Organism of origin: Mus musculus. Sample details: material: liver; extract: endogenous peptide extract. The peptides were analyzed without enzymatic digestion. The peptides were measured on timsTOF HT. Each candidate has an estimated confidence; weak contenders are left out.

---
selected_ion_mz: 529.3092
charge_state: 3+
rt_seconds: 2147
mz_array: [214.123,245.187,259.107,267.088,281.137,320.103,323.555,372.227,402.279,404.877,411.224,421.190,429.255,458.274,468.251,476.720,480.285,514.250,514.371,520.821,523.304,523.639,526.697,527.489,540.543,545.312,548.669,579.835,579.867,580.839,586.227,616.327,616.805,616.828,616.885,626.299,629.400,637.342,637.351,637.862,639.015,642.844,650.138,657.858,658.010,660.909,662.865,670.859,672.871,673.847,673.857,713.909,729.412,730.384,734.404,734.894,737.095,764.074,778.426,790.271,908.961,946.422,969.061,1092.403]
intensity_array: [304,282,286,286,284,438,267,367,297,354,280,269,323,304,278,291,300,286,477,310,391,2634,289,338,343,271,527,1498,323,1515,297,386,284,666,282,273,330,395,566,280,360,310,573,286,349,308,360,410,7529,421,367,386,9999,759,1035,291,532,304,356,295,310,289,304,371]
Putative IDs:
#1 KLADLMERDRLLL (prob. 99%)
Modifications: none; Formula: C69H124N20O20S; Cleavages seen: 7 of 12; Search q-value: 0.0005; Neutral mass: 1584.906 Da
Annotated peaks:
m/z 729.412: y12 2+
m/z 672.871: y11 2+
m/z 579.835: y9 2+
m/z 637.351: y10 2+
m/z 514.371: y4
m/z 629.400: y5
m/z 245.187: y2
m/z 411.224: b4-NH3